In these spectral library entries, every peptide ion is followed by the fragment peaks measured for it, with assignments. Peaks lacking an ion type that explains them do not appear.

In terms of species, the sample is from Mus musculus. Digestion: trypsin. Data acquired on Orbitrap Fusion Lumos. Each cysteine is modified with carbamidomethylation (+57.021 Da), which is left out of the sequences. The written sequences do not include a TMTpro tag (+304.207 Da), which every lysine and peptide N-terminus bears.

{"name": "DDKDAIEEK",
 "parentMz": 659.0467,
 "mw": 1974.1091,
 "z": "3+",
 "ions": [[305.216,72,"intact tag"],[420.243,56,"b1"],[451.322,86,"y1"],[535.269,80,"b2"],[541.805,100,"b4++"],[577.327,43,"b5++"],[580.364,45,"y2"],[633.866,15,"b6++"],[698.386,20,"b7++"],[709.410,80,"y3"],[822.494,33,"y4"],[893.531,69,"y5"],[1008.569,25,"y6"],[1082.606,30,"b4"],[1083.615,34,"b4 13C"],[1153.641,15,"b5"]]}
Match confidence: high

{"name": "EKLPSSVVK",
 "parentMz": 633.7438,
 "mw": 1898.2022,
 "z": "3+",
 "ions": [[102.055,9,"imm(E)"],[305.216,46,"intact tag"],[433.786,25,"b2++"],[434.257,22,"b1"],[451.323,100,"y1"],[490.329,22,"b3++"],[550.390,43,"y2"],[582.361,7,"b5++"],[616.884,10,"b6-H2O++"],[625.888,19,"b6++"],[649.459,9,"y3"],[675.419,16,"b7++"],[724.949,7,"b8++"],[736.497,10,"y4"],[823.527,26,"y5"],[866.567,12,"b2"],[920.578,64,"y6"],[979.643,10,"b3"]]}
Match confidence: high

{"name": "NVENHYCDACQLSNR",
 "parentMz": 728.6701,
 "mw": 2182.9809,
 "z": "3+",
 "ions": [[110.072,100,"imm(H)"],[136.077,13,"imm(Y)"],[175.120,18,"y1"],[347.105,5,"int CDA"],[376.197,6,"y3"],[419.260,19,"b1"],[449.740,10,"b5++"],[489.282,5,"y4"],[518.330,16,"b2"],[531.273,5,"b6++"],[600.310,5,"y5-NH3"],[647.372,30,"b3"],[704.327,6,"b9++"],[733.425,10,"a4"],[761.414,55,"b4"],[777.375,13,"y6"],[848.409,26,"y7"],[963.438,13,"y8"],[1123.471,36,"y9"],[1286.543,26,"y10"],[1423.609,7,"y11"]]}
Match confidence: high

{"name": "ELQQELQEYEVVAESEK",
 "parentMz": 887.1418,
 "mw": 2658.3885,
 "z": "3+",
 "ions": [[101.072,18,"imm(Q)"],[102.056,18,"imm(E)"],[136.077,23,"imm(Y)"],[240.099,10,"int QE-H2O"],[242.152,15,"int LQ"],[258.109,45,"int QE"],[265.121,13,"int EY-CO"],[275.105,10,"int EY-H2O"],[293.116,17,"int EY"],[305.216,13,"intact tag"],[371.194,11,"int QEL"],[434.259,30,"b1"],[451.323,59,"y1"],[499.254,9,"int LQQE"],[547.345,40,"b2"],[580.366,25,"y2"],[667.392,56,"y3"],[675.401,80,"b3"],[796.432,46,"y4"],[803.466,39,"b4"],[867.481,36,"y5"],[915.479,9,"b5-NH3"],[932.501,100,"b5"],[966.550,20,"y6"],[1045.593,64,"b6"],[1173.649,18,"b7"],[1302.707,21,"b8"]]}
Match confidence: high